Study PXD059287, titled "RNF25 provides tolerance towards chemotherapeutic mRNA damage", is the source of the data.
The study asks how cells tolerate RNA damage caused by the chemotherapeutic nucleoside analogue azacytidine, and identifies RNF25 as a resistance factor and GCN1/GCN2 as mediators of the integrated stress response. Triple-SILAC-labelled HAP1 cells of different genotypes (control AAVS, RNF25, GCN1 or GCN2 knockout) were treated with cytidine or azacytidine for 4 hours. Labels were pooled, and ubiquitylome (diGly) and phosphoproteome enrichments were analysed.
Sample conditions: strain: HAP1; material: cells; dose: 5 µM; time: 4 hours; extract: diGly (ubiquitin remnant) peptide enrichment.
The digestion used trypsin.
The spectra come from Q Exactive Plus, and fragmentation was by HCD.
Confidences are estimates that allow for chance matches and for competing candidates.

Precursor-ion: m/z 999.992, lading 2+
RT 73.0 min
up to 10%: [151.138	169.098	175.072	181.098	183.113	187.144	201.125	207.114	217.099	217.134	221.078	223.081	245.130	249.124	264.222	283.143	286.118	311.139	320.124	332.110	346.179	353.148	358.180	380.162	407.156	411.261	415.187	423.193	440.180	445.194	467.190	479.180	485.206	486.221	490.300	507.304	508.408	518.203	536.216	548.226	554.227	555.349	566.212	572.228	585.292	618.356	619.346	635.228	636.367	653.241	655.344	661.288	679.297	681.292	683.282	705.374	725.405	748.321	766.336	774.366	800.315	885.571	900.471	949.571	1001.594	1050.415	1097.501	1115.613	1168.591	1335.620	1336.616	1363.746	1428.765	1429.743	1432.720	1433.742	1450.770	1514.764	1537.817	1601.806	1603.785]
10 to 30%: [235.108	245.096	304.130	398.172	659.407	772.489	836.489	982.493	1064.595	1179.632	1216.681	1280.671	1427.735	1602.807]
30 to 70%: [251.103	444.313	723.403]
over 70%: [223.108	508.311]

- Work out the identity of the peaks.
  151.138: y1 | 264.222: y2 | 411.261: y3 | 508.311: y4 | 636.367: y5 | 723.403: y6 | 836.489: y7 | 949.571: y8 | 1064.595: y9 | 1179.632: y10 | 1280.671: y11 | 1427.735: y12 | 1514.764: y13 | 1601.806: y14 | 251.103: b2 | 398.172: b3 | 485.206: b4 | 572.228: b5 | 1050.415: b9 | 444.313: y4-64 | 490.300: y4-18 | 619.346: y5-17 | 659.407: y6-64 | 772.489: y7-64 | 885.571: y8-64 | 1216.681: y11-64 | 1363.746: y12-64 | 705.374: y12-18(2+) | 1450.770: y13-64 | 1537.817: y14-64 | 380.162: b3-18 | 467.190: b4-18 | 554.227: b5-18 | 223.108: a2 | 175.072: internal SS | 183.113: internal IS-18 | 201.125: internal IS | 207.114: internal FS-28 | 217.099: internal PM(+15.99)-28 | 235.108: internal FS | 245.096: internal PM(+15.99) | 249.124: internal FT | 283.143: internal YF-28 | 311.139: internal YF | 332.110: internal TDD | 358.180: internal PM(+15.99)L | 445.194: internal TDDI | 479.180: internal FTDD | 1602.807: y14 13C

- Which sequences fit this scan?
  SYFSSFTDDIISQPM(+15.99)LK(+4.03) - 99%

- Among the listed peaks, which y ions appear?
  y1, y2, y3, y4, y5, y6, y7, y8, y9, y10, y11, y12, y13 and y14.

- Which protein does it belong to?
  Mitochondrial import receptor subunit TOM70 (TOMM70, O94826), residues 259 to 275.

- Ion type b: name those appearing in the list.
  b2, b3, b4, b5 and b9.